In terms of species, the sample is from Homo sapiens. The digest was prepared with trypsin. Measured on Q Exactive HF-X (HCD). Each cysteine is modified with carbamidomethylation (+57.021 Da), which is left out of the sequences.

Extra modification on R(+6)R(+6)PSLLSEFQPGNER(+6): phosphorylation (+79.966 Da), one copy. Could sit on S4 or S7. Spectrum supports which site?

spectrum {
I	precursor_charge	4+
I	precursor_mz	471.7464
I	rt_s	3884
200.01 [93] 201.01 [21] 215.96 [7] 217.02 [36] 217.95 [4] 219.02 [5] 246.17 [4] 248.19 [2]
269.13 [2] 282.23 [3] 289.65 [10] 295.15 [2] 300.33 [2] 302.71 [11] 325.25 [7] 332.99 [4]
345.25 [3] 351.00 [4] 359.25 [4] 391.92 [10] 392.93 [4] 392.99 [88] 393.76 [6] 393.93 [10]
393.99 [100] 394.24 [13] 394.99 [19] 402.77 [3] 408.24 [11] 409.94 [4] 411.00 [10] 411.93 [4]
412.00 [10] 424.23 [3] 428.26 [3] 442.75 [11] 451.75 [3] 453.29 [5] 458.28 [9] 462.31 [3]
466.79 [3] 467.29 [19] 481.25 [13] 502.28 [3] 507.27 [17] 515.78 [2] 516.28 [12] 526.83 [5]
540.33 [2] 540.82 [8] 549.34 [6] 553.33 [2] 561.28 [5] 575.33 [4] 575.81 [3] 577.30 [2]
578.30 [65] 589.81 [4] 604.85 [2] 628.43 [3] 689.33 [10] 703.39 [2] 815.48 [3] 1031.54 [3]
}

S4 bears the modification, and the peptide is R(+6)R(+6)PS(ph)LLSEFQPGNER(+6). On the basis of b4^2 at 295.15, b6^2 at 408.24 and b6 at 815.48, the site that fits is S4, not S7.

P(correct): 0.99
Annotated peaks: 424.23 (y3), 481.25 (y4), 578.30 (y5), 289.65 (y5^2), 325.25 (b2), 295.15 (b4^2), 815.48 (b6), 408.24 (b6^2), 451.75 (b7^2), 1031.54 (b8), 516.28 (b8^2), 589.81 (b9^2), 561.28 (y5-NH3), 689.33 (y6-NH3), 246.17 (b4-H3PO4^2), 302.71 (b5-H3PO4^2), 359.25 (b6-H3PO4^2), 402.77 (b7-H3PO4^2), 442.75 (b7-H2O^2), 467.29 (b8-H3PO4^2), 507.27 (b8-H2O^2), 540.82 (b9-H3PO4^2), 604.85 (b10-H3PO4^2), 269.13 (int(PGN))